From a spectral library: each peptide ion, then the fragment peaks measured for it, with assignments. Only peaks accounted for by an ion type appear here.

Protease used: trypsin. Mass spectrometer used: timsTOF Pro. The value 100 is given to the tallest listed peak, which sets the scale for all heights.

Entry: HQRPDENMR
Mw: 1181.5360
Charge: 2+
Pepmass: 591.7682
MZ: [266.121, 285.164, 382.175, 403.173, 420.199, 422.215, 439.190, 459.207, 523.243, 549.237, 582.767, 583.256, 617.272, 634.299, 646.253, 664.265, 743.308, 744.287, 761.314, 763.329, 877.385, 900.390, 980.430, 1008.427, 1028.434]
intensity: [8, 9, 8, 13, 23, 16, 6, 8, 16, 77, 7, 100, 11, 45, 11, 16, 8, 7, 75, 30, 9, 14, 20, 17, 9]
ion: ["b2", "internal QR", "b6^2", "y3-NH3", "y3", "b3", "b7^2", "y7^2", "y8^2", "y4", "precursor-H2O^2", "precursor-NH3^2", "b5-NH3", "b5", "y5-H2O", "y5", "y6-H2O", "y6-NH3", "y6", "b6", "b7", "y7-NH3", "a8", "b8", "y8-NH3"]
Match probability: 99%

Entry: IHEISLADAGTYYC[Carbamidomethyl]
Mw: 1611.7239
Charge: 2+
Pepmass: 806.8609
MZ: [342.109, 380.186, 475.748, 554.789, 580.302, 606.223, 663.240, 675.383, 693.403, 764.424, 797.853, 879.444, 1007.503, 1108.556]
intensity: [100, 24, 12, 19, 14, 11, 11, 22, 25, 16, 26, 38, 13, 11]
ion: ["y2", "b3", "b9^2", "b11^2", "b5", "y4", "y5", "b6-H2O", "b6", "b7", "precursor-H2O^2", "b8", "b10", "b11"]
Match probability: 99%